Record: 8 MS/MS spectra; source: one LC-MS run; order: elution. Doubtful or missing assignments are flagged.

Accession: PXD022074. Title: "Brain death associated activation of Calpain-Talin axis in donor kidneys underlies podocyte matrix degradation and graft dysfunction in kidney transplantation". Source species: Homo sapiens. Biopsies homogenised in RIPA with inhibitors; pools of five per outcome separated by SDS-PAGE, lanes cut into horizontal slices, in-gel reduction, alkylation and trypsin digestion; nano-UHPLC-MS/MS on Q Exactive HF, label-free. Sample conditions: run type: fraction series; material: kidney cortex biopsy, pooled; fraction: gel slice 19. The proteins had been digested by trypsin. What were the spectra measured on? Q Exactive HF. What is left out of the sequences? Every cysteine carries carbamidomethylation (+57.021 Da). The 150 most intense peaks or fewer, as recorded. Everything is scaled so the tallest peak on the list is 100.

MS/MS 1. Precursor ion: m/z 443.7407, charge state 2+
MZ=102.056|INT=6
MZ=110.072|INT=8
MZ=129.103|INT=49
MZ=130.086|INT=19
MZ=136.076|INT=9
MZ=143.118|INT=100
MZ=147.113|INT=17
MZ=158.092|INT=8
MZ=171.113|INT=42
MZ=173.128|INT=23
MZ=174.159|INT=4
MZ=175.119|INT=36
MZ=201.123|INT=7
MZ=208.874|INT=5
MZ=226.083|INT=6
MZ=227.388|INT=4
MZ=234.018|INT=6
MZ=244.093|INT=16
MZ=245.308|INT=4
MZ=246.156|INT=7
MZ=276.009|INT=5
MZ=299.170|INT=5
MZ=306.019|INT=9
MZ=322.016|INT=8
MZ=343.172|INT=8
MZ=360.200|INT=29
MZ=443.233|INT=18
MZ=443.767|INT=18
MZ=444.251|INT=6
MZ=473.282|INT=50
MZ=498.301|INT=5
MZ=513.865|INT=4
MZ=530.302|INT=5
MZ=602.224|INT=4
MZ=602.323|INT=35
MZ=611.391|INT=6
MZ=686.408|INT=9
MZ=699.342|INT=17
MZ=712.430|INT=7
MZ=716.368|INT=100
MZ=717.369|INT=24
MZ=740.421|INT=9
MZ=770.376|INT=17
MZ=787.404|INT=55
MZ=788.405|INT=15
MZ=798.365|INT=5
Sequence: VANELNAR
How sure: high
Error: +0.0 ppm
Intensity explained: 68%
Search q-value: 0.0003
Source protein: Solute carrier family 66 member 2 (SLC66A2, Q8N2U9)
Protein's organism: Homo sapiens
Neutral mass: 885.467 Da
Peak labels:
102.056,imm. E
143.118,a_2
158.092,y_1-NH3
171.113,b_2
175.119,y_1
226.083,internal-NE-H2O
244.093,internal-NE
246.156,y_2
299.170,internal-LNA
343.172,y_3-NH3
360.200,y_3
473.282,y_4
602.323,y_5
699.342,y_6-NH3
716.368,y_6
717.369,y_6 iso1
770.376,y_7-NH3
787.404,y_7
788.405,y_7 iso1

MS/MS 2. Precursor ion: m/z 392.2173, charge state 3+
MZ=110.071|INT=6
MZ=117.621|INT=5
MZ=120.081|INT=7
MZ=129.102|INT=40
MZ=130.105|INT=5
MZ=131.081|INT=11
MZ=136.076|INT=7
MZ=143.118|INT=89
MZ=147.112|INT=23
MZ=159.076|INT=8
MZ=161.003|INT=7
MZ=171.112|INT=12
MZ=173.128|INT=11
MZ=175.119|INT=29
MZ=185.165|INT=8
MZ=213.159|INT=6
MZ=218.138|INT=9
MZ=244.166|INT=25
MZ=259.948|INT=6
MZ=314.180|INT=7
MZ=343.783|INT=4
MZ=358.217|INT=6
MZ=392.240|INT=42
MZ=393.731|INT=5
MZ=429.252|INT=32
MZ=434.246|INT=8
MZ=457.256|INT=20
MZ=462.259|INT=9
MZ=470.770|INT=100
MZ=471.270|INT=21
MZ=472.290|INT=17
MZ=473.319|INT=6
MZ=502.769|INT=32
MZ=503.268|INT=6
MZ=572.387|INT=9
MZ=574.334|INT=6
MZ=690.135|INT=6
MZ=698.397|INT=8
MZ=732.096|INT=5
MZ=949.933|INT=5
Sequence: GIM[Oxidation]AASRPLSR
How sure: high
Error: +1.1 ppm
Intensity explained: 58%
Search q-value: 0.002
Source protein: Isoform 1 of Oxaloacetate tautomerase FAHD1, mitochondrial (FAHD1, Q6P587-1)
Protein's organism: Homo sapiens
Neutral mass: 1173.630 Da
Peak labels:
131.081,internal-AS-CO
143.118,a_2
159.076,internal-AS
171.112,b_2
175.119,y_1
358.217,y_6^2+
429.252,y_8^2+
457.256,b_9^2+
470.770,y_9-CH4SO^2+
471.270,y_9-CH4SO^2+ iso1
472.290,y_4
502.769,y_9^2+
503.268,y_9^2+ iso1
698.397,y_6-NH3

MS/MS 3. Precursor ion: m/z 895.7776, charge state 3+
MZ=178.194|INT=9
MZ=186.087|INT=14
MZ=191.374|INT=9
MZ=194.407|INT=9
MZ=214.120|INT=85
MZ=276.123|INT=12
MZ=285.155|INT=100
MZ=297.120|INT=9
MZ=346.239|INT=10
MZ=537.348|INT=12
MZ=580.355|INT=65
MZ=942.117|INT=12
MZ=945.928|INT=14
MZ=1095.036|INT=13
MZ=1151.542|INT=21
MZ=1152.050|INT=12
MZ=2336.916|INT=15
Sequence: VNAVNPTVVMTSM[Oxidation]GQATWSDPHKAK
How sure: low
Also possible: VNAVNPTVVM[Oxidation]TSMGQATWSDPHKAK (low)
Source protein: L-xylulose reductase (DCXR, Q7Z4W1)
Protein's organism: Homo sapiens
Neutral mass: 2684.311 Da
Peak labels, assuming the first:
186.087,internal-NA
214.120,b_2
285.155,b_3
346.239,y_3
580.355,y_5
945.928,y_17^2+
1151.542,y_21^2+
1152.050,y_21^2+ iso1

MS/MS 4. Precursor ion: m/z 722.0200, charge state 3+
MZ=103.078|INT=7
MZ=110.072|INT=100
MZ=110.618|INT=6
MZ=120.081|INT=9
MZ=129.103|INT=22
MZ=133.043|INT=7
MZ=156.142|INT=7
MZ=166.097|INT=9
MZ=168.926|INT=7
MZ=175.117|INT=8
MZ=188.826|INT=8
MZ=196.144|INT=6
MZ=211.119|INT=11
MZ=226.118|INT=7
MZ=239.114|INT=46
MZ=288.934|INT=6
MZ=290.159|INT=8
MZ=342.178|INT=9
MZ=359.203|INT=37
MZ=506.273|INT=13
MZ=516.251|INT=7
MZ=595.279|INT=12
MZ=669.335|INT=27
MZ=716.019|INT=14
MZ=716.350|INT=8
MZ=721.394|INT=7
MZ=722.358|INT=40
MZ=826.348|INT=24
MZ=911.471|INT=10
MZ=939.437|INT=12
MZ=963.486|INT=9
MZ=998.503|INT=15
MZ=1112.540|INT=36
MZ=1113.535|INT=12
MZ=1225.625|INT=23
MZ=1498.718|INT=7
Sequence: HTLDGAACLLNSNKYFPSR
How sure: fairly high
Error: -6.9 ppm
Intensity explained: 75%
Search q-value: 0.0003
Source protein: MOB-like protein phocein (MOB4, Q9Y3A3)
Protein's organism: Homo sapiens
Neutral mass: 2163.038 Da
Peak labels:
110.072,imm. H
120.081,imm. F
133.043,imm. C(cam)
175.117,y_1
211.119,a_2
239.114,b_2
342.178,y_3-NH3
359.203,y_3
506.273,y_4
595.279,b_6
669.335,y_5
716.019,p-H2O^3+
716.350,p-H2O^3+ iso1
826.348,b_8
911.471,y_7
939.437,b_9
963.486,y_17^2+
998.503,y_8
1112.540,y_9
1113.535,y_9 iso1
1225.625,y_10
1498.718,y_12

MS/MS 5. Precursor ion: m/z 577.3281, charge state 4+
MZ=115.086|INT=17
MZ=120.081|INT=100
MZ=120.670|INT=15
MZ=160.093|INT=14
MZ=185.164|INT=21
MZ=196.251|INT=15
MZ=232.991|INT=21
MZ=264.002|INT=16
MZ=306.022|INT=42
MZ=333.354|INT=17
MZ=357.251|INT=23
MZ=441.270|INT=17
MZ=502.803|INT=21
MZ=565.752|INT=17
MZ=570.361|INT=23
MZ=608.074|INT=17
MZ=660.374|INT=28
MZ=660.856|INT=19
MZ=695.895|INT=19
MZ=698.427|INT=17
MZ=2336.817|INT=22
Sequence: IVDLIKGQHLSDAFAQVNPLK
How sure: fairly high
Error: +1.7 ppm
Intensity explained: 54%
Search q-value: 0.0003
Source protein: Glutathione S-transferase theta-1 (GSTT1, P30711)
Protein's organism: Homo sapiens
Neutral mass: 2305.283 Da
Peak labels:
120.081,imm. F
185.164,a_2
357.251,y_3
441.270,b_4
502.803,b_9^2+
570.361,y_5
660.374,b_12^2+
695.895,b_13^2+
698.427,y_6

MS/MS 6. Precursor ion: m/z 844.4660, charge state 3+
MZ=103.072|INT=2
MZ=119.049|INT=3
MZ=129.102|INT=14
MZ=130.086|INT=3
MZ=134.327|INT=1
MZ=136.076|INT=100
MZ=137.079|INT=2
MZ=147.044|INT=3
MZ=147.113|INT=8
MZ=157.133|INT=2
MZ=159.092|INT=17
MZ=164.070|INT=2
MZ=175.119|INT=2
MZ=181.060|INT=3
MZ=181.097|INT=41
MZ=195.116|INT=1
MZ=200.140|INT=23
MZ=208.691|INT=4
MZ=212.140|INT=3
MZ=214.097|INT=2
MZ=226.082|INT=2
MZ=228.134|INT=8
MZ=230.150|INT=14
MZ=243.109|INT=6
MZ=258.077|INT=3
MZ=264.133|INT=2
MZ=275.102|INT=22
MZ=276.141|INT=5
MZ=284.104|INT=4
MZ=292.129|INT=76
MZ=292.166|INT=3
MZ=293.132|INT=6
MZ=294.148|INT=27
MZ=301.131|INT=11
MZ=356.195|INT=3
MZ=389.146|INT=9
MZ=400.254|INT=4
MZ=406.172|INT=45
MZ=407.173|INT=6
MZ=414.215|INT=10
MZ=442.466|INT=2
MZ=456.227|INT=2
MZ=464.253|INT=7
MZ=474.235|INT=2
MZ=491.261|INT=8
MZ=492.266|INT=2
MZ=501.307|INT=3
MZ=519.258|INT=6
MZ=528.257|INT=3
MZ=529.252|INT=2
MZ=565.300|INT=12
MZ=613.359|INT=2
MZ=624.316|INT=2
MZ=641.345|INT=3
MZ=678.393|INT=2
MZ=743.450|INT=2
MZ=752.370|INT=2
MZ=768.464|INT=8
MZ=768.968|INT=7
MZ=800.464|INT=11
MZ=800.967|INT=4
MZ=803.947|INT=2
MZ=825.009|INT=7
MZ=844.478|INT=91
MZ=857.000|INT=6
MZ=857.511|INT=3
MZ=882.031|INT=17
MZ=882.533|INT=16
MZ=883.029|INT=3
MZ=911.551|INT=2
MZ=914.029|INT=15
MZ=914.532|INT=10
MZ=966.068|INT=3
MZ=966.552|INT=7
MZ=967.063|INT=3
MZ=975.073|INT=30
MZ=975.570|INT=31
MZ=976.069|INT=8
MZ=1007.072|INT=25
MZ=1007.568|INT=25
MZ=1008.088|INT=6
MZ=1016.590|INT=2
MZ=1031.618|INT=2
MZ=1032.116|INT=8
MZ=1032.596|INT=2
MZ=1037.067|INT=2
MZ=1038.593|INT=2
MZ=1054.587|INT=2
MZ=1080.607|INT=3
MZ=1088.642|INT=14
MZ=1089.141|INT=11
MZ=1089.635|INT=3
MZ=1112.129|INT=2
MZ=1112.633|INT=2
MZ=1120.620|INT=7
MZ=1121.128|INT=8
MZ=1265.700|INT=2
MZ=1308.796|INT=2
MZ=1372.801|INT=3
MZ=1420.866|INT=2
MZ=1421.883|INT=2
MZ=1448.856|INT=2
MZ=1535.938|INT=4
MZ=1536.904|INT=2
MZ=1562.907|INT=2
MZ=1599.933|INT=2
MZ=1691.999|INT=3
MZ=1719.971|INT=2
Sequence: YQNIWNINLQLRPSLITGIM[Oxidation]K
How sure: high
Error: +1.3 ppm
Intensity explained: 72%
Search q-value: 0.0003
Source protein: Glutathione S-transferase kappa 1 (GSTK1, Q9Y2Q3)
Protein's organism: Homo sapiens
Neutral mass: 2530.376 Da
Peak labels:
129.102,y_1-H2O
130.086,y_1-NH3
136.076,imm. Y
137.079,imm. Y iso1
147.113,y_1
159.092,imm. W
200.140,internal-NI-CO
228.134,internal-NI
230.150,y_2-CH4SO
243.109,internal-QN
264.133,a_2
275.102,b_2-NH3
292.129,b_2
293.132,b_2 iso1
294.148,y_2
301.131,internal-WN
356.195,internal-QNI
389.146,b_3-NH3
400.254,y_4-CH4SO
406.172,b_3
407.173,b_3 iso1
414.215,internal-NIW
464.253,y_4
491.261,a_4
492.266,a_4 iso1
501.307,y_5-CH4SO
519.258,b_4
528.257,internal-NIWN
565.300,y_5
678.393,y_6
743.450,y_13^2+
768.464,y_14-CH4SO^2+
768.968,y_14-CH4SO^2+ iso1
800.464,y_14^2+
800.967,y_14^2+ iso1
825.009,y_15-CH4SO^2+
857.000,y_15^2+
882.031,y_16-CH4SO^2+
882.533,y_16-CH4SO^2+ iso1
883.029,y_16-CH4SO^2+ iso2
911.551,y_9-CH4SO
914.029,y_16^2+
914.532,y_16^2+ iso1
975.073,y_17-CH4SO^2+
975.570,y_17-CH4SO^2+ iso1
976.069,y_17-CH4SO^2+ iso2
1007.072,y_17^2+
1007.568,y_17^2+ iso1
1112.129,y_19-NH3^2+
1112.633,y_19-NH3^2+ iso1
1120.620,y_19^2+
1121.128,y_19^2+ iso1
1308.796,y_12-CH4SO
1372.801,y_12
1421.883,y_13-CH4SO
1599.933,y_14

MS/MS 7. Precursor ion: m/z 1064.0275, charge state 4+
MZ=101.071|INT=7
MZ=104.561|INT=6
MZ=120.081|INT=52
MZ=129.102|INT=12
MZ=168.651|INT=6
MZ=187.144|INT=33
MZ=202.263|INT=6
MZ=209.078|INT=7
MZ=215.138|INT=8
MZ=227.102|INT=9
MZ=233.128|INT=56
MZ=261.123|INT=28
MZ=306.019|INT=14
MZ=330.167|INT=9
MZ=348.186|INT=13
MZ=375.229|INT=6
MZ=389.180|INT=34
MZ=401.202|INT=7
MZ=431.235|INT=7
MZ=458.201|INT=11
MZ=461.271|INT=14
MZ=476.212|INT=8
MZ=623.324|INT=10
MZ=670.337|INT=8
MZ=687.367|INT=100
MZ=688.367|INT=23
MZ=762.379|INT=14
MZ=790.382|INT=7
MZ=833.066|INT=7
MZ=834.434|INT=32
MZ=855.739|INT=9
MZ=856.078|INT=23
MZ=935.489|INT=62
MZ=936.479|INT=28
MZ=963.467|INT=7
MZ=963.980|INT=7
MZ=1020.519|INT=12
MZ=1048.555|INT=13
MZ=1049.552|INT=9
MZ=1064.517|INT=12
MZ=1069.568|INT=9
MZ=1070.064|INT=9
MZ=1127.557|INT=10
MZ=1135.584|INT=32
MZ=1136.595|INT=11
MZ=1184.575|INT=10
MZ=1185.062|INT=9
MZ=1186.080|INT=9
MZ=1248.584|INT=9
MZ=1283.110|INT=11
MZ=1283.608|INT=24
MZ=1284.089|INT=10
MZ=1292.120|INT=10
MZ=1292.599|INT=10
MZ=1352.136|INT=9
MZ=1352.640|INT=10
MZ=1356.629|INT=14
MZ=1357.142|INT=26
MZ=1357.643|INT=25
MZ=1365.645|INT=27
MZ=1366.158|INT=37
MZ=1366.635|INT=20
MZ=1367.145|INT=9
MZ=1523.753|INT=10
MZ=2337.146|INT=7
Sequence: TLDAMAFNKFNVLHWHIVDDQSFPYQSITFPELSNK
How sure: fairly high
Error: +1.9 ppm
Intensity explained: 76%
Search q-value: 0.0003
Source protein: Beta-hexosaminidase subunit beta (HEXB, P07686)
Protein's organism: Homo sapiens
Neutral mass: 4252.081 Da
Peak labels:
101.071,imm. Q
120.081,imm. F
129.102,y_1-H2O
187.144,a_2
215.138,b_2
227.102,internal-PE
233.128,internal-PY-CO
261.123,internal-PY
330.167,b_3
348.186,y_3
389.180,internal-PYQ
401.202,b_4
461.271,y_4
476.212,internal-PYQS
623.324,y_11-H2O^2+
670.337,y_6-NH3
687.367,y_6
688.367,y_6 iso1
762.379,y_13^2+
834.434,y_7
935.489,y_8
963.467,b_16^2+
1048.555,y_9
1049.552,y_9 iso1
1069.568,b_18^2+
1070.064,b_18^2+ iso1
1135.584,y_10
1136.595,y_10 iso1
1184.575,b_20^2+
1248.584,b_21^2+
1283.110,b_22-H2O^2+
1283.608,b_22-NH3^2+
1292.120,b_22^2+
1356.629,b_23-H2O^2+
1357.142,b_23-NH3^2+
1357.643,b_23-NH3^2+ iso1
1365.645,b_23^2+
1366.158,b_23^2+ iso1
1523.753,y_13

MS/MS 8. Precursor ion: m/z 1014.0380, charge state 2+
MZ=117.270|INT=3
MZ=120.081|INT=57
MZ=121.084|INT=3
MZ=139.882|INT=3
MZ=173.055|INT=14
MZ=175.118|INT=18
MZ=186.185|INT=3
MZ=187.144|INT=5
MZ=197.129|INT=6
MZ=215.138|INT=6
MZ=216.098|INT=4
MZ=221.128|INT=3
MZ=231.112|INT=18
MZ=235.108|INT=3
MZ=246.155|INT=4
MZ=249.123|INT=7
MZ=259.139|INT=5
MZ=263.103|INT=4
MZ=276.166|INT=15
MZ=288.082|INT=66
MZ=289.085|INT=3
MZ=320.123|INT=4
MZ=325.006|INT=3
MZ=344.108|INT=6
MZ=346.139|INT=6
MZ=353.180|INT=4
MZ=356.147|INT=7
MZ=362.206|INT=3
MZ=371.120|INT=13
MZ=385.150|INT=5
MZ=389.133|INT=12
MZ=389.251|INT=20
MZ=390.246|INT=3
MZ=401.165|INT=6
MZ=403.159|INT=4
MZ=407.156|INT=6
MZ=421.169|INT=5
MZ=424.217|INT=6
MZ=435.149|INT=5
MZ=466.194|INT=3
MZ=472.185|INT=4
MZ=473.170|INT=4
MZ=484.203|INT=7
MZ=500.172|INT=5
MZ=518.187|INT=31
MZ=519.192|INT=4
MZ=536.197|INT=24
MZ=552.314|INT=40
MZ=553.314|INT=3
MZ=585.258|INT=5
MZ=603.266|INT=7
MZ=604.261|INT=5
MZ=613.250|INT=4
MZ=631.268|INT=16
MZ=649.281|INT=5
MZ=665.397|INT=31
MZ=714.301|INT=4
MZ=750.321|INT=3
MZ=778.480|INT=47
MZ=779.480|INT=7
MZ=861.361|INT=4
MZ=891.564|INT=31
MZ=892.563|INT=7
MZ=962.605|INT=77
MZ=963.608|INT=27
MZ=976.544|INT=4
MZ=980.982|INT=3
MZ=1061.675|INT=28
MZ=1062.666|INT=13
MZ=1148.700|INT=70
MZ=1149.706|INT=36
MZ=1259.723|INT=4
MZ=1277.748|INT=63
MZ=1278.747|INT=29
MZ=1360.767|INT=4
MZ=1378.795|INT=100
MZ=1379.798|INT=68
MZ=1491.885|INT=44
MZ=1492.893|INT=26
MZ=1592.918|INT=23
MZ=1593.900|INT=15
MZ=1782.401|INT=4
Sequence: DGDFTLTESVAILLYLTR
How sure: high
Error: -0.4 ppm
Intensity explained: 86%
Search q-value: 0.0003
Source protein: Glutathione S-transferase theta-1 (GSTT1, P30711)
Protein's organism: Homo sapiens
Neutral mass: 2026.061 Da
Peak labels:
120.081,imm. F
121.084,imm. F iso1
173.055,b_2
175.118,y_1
187.144,internal-TL-CO
197.129,internal-TL-H2O
215.138,internal-TL
221.128,internal-FT-CO
231.112,internal-FT-H2O
235.108,internal-DF-CO
249.123,internal-FT
259.139,y_2-NH3
263.103,internal-DF
276.166,y_2
288.082,b_3
289.085,b_3 iso1
320.123,internal-GDF
362.206,internal-FTL
389.251,y_3
407.156,a_4
421.169,internal-GDFT
435.149,b_4
518.187,b_5-H2O
519.192,b_5-H2O iso1
536.197,b_5
552.314,y_4
553.314,y_4 iso1
631.268,b_6-H2O
649.281,b_6
665.397,y_5
750.321,b_7
778.480,y_6
779.480,y_6 iso1
861.361,b_8-H2O
891.564,y_7
892.563,y_7 iso1
962.605,y_8
963.608,y_8 iso1
1061.675,y_9
1148.700,y_10
1149.706,y_10 iso1
1259.723,y_11-H2O
1277.748,y_11
1278.747,y_11 iso1
1360.767,y_12-H2O
1378.795,y_12
1379.798,y_12 iso1
1491.885,y_13
1492.893,y_13 iso1
1592.918,y_14